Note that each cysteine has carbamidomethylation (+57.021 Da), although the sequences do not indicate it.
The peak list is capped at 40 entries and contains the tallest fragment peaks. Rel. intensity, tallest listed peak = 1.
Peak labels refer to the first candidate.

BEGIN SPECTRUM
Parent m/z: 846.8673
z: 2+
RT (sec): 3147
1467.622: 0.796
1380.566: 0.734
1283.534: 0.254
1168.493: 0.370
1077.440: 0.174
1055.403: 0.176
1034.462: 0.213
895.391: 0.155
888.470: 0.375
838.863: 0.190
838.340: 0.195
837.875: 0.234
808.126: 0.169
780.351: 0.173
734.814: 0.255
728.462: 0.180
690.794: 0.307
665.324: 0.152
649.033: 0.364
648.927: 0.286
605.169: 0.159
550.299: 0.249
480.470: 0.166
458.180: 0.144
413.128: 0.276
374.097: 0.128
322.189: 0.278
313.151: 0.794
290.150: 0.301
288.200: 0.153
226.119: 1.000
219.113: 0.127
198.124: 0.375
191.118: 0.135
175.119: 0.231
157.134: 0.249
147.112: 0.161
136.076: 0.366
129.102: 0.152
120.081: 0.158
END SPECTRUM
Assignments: 175.119 = y1 +R; 322.189 = y2 +F; 550.299 = y4 +VE; 665.324 = y5 +D; 780.351 = y6 +D; 895.391 = y7 +D; 1055.403 = y8 +C; 1168.493 = y9 +L; 1283.534 = y10 +D; 1380.566 = y11 +P; 690.794 = y11^2+; 1467.622 = y12 +S; 226.119 = b2 +PQ; 313.151 = b3 +S; 198.124 = a2; 838.340 = precursor-NH3^2+; 120.081 = imm(F)
Candidate peptides:
  PQSPDLCDDDVEFR, probability 99%
Calculated mass: 1691.7097 Da | Error: +6.1 ppm | Share of listed intensity explained: 56% | Cleavages seen: 11 of 13 | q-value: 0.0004 | Protein's organism: Mus musculus | Order taken from the database: P1-Q2, V11-E12

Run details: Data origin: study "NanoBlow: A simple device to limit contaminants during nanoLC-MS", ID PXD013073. The sample under study is from Mus musculus. The sample: material: brain tryptic digest; dose: 100 ng peptide injected. The enzyme used for digestion was trypsin. Mass spectrometer Q Exactive, fragmentation HCD.